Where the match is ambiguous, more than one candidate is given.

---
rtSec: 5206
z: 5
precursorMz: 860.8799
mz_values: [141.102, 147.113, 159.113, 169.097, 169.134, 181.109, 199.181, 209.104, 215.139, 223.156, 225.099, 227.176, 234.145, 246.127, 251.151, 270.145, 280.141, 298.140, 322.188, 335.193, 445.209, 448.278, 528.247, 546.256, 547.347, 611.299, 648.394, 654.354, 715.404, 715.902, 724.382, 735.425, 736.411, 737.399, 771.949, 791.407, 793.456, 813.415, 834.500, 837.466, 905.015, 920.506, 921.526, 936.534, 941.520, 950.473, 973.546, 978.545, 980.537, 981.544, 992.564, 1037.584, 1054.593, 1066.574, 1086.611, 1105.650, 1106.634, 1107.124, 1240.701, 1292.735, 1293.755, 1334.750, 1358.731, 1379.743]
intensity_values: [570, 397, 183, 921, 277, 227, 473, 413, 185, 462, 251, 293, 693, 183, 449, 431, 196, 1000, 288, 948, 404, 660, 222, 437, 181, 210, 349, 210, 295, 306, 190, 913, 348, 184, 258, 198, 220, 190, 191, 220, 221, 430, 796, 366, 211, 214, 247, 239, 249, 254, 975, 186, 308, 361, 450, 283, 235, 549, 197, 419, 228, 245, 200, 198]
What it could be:
- LLSHC(+57.02)LLVTLAAHLPAEFTPAVHASLDK(+42.01)FLASVSTVLTSK (confidence 99%)
Modifications: carbamidomethylation on C5 and acetylation on K28; Molecular formula: C197H319N49O56S; Error: +6.7 ppm; Intensity explained: 75%; From protein: Hemoglobin subunit alpha (HBA1, P69905)
Fragment annotation: 147.113 y1, 234.145 y2, 335.193 y3, 448.278 y4, 547.347 y5, 648.394 y6, 735.425 y7, 834.500 y8, 921.526 y9, 992.564 y10, 1105.650 y11, 1107.124 y21++, 1379.743 y26++, 1358.731 y38+++, 227.176 b2, 611.299 b5, 724.382 b6, 837.466 b7, 936.534 b8, 1037.584 b9, 1292.735 b12, 715.404 b13++, 771.949 b14++, 920.506 b17++, 199.181 a2, 141.102 internal PA-CO, 169.097 internal PA, 181.109 internal AH-CO, 209.104 internal AH, 215.139 internal TL, 223.156 internal HL-CO, 225.099 internal SH, 251.151 internal HL, 270.145 internal TPA, 280.141 internal AAH, 298.140 internal PAE, 322.188 internal AHL, 445.209 internal PAEF, 546.256 internal PAEFT, 715.902 b13++ M+1

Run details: The sample comes from Homo sapiens. Recorded for this sample: clinical group: histologically normal; time: fetal; material: gut; extract: SDS-PAGE gel protein fractionation; method: gel fractionation, LTQ Orbitrap Velos; fraction: 23. Peptides were generated by digestion with trypsin. The peptide ions were fragmented by HCD.